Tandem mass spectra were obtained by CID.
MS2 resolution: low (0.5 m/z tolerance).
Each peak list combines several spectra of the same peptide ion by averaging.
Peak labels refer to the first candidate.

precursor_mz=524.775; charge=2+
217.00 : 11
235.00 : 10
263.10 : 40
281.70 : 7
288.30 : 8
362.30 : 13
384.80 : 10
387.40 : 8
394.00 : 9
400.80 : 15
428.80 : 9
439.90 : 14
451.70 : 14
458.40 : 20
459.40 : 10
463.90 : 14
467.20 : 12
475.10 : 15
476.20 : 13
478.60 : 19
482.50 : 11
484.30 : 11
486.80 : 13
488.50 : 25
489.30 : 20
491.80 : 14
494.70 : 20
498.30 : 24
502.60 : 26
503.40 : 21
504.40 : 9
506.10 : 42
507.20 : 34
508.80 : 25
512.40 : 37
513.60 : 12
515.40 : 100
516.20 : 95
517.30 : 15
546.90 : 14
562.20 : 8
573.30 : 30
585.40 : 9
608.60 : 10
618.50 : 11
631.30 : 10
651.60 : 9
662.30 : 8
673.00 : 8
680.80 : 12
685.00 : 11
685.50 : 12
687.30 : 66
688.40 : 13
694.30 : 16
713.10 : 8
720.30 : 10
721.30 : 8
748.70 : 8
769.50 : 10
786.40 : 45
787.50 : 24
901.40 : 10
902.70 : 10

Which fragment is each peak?
288.30	y2 +IR
573.30	y5 +GEV
687.30	y6 +N
786.40	y7 +V
901.40	y8 +D
263.10	b2 +FD
662.30	b6
498.30	y4-18
235.00	a2
515.40	p-18^2
688.40	y6 M+1
787.50	y7 M+1

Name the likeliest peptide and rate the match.
  FDVNGEVIR: 99%

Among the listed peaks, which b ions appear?
b2 and b6.

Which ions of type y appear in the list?
y2, y5, y6, y7 and y8.